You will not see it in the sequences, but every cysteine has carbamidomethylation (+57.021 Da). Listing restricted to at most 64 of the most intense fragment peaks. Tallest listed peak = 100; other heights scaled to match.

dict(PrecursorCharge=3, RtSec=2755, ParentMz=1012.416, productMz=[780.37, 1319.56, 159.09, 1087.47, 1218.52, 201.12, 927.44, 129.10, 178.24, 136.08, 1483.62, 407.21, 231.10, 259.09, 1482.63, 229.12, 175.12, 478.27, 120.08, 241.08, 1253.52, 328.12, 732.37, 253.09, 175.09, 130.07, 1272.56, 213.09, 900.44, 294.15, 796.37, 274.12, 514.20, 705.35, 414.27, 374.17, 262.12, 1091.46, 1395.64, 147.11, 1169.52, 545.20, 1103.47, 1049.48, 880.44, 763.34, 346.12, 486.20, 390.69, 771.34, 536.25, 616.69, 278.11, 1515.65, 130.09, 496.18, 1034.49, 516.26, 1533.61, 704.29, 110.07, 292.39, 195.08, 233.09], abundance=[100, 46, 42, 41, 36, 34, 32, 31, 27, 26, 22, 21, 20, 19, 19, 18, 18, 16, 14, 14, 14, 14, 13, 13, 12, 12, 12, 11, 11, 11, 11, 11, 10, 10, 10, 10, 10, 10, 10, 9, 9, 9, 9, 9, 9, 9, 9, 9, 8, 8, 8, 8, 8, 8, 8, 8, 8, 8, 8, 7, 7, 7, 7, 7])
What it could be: {"EESWEDM[Oxidation]KGDKW[Oxidation]YTMCFPFEMTR": "good, 90%", "EESW[Oxidation]EDM[Oxidation]KGDKWYTMCFPFEMTR": "speculative, 5%"}
Localization is not certain.
PTMs: oxidation on M7 and oxidation on W12
Formula: C133H187N31O43S4
Monoisotopic mass: 3034.2282 Da
Intensity explained: 55%
Backbone bonds with an ion: 11 of 22
From protein: Uncharacterized protein (CUB97_08005, A0A2D3M5J7)
Protein's organism: Prevotella intermedia
Measured neutral mass: 3034.226 Da
Order not fixed by the main ion series: W4-W12, P18-F19, M21-T22
Fragment assignments for the leading candidate: 120.08 imm F; 136.08 imm Y; 159.09 imm W; 175.12 y1+; 231.10 a2+; 233.09 int(TM); 241.08 b2-H2O+; 259.09 b2+; 274.12 int(SW); 328.12 b3-H2O+; 346.12 b3+; 374.17 int(PFE); 390.69 y6++; 407.21 y3+; 514.20 b4-H2O+; 536.25 y4+; 763.34 y6-NH3+; 780.37 y6+; 927.44 y7+; 1087.47 y8+; 1218.52 y9+; 1319.56 y10+; 1482.63 y11+; 1483.62 y11+ 13C

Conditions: The origin of the sample is Prevotella intermedia ATCC 25611 = DSM 20706. Protein digestion was performed with trypsin. The peptides were measured on Orbitrap Fusion Lumos.